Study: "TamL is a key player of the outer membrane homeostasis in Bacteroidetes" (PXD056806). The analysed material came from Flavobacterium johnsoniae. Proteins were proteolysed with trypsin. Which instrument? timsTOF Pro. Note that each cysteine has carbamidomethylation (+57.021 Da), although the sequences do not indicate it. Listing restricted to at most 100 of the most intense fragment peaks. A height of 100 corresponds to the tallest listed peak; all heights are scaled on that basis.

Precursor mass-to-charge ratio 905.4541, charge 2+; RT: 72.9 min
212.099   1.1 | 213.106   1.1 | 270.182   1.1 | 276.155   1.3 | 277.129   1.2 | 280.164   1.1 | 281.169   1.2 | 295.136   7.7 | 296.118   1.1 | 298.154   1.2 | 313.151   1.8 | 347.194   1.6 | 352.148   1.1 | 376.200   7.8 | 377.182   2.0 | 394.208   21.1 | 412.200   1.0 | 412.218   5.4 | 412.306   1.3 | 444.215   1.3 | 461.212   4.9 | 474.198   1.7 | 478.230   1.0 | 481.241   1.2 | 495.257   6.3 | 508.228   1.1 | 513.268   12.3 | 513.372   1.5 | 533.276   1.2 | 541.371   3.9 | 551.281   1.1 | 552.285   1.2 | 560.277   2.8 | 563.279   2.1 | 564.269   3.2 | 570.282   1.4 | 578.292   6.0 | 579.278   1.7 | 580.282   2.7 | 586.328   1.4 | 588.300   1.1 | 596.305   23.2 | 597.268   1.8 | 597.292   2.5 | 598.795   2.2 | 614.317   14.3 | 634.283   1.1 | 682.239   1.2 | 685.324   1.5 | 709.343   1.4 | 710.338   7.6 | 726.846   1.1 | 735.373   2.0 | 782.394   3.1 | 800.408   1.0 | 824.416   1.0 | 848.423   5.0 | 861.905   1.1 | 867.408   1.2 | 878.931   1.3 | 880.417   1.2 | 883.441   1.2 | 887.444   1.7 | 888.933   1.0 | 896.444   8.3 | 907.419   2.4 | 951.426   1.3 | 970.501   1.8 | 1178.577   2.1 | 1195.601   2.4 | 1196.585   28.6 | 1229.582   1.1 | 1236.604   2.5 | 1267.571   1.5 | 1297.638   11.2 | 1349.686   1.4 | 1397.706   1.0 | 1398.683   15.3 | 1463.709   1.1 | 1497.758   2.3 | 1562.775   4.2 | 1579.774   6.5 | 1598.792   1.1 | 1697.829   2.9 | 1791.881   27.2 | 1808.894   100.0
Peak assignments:
  276.155 y2
  347.194 y3
  710.338 y6
  970.501 y8
  1196.585 y10
  598.795 y10^2+
  1297.638 y11
  1398.683 y12
  1497.758 y13
  1598.792 y14
  848.423 y15^2+
  212.099 b2
  313.151 b3
  412.218 b4
  513.268 b5
  614.317 b6
  1463.709 b13
  444.215 y4-18
  1178.577 y10-18
  295.136 b3-18
  394.208 b4-18
  495.257 b5-18
  596.305 b6-18
  597.292 b6-17
  896.444 p-18^2+
  735.373 internal PEFLFT
Candidate sequences:
- NPTVTTPEFLFTN(+0.98)AEK: 0.95
Molecular formula: C82H124N18O28 | Precursor mass error: +5.7 ppm | Cleavages seen: 10 of 15 | Protein's organism: Flavobacterium johnsoniae | Measured neutral mass: 1808.894 Da | Order not fixed by the main ion series: P7-E8, F9-L10, F11-N13, E15-K16